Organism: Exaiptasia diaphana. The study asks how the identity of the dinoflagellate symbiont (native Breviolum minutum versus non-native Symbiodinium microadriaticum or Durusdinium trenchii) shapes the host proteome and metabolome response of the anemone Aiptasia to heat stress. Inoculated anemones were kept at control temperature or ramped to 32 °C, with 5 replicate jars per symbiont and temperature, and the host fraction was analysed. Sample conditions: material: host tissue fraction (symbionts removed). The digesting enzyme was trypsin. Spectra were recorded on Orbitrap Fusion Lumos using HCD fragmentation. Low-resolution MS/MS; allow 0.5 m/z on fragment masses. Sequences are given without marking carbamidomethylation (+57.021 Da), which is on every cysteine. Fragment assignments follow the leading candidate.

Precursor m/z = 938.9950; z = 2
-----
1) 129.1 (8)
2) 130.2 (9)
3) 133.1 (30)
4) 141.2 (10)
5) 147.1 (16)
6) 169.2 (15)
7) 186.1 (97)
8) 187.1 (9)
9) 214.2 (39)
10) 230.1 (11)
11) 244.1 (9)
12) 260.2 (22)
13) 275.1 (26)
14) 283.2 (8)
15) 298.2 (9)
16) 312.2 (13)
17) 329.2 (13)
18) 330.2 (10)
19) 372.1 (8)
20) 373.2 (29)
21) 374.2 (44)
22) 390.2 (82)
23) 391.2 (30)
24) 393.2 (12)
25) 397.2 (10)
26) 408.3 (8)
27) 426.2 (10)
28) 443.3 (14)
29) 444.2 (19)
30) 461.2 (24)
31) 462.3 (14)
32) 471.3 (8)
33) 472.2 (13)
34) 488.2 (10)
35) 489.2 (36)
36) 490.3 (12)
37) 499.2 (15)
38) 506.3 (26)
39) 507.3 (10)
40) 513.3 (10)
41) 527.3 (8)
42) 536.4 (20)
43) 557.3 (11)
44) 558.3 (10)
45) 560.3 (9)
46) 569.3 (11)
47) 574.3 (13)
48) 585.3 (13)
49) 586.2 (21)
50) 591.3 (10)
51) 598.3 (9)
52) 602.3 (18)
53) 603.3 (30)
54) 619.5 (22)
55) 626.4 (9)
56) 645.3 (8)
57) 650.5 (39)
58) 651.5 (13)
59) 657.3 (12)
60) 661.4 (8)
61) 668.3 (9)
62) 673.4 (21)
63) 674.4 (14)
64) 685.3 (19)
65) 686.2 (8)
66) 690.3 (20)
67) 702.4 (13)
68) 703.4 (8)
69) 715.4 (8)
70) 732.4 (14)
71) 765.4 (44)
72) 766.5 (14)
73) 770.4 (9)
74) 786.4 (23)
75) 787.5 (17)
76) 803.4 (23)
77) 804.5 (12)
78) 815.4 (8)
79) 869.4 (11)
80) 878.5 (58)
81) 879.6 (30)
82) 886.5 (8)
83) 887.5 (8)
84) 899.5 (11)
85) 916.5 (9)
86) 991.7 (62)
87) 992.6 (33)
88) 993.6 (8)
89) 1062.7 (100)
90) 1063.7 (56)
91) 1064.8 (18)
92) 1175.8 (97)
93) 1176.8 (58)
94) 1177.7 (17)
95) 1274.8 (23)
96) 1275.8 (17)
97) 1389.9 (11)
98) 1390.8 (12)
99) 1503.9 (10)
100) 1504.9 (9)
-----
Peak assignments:
129.1: y1-H2O
130.2: y1-NH3
147.1: y1
186.1: a2
214.2: b2
260.2: y2
373.2: y3
374.2: b3
471.3: b4-NH3
488.2: b4
536.4: y4
585.3: b5-H2O
586.2: b5-NH3
603.3: b5
650.5: y5
651.5: y5 iso1
685.3: b6-NH3
686.2: b6-NH3 iso1
702.4: b6
703.4: b6 iso1
765.4: y6
766.5: y6 iso1
815.4: b7
869.4: b8-NH3
878.5: y7
879.6: y7 iso1
886.5: b8
991.7: y8
992.6: y8 iso1
1062.7: y9
1063.7: y9 iso1
1175.8: y10
1176.8: y10 iso1
1274.8: y11
1275.8: y11 iso1
1389.9: y12
1503.9: y13
1504.9: y13 iso1
Match: NVCNDVLALLDNYLIK
Confidence: confident
PTMs: only the fixed ones
Calculated mass: 1875.9764 Da
Intensity explained: 55%
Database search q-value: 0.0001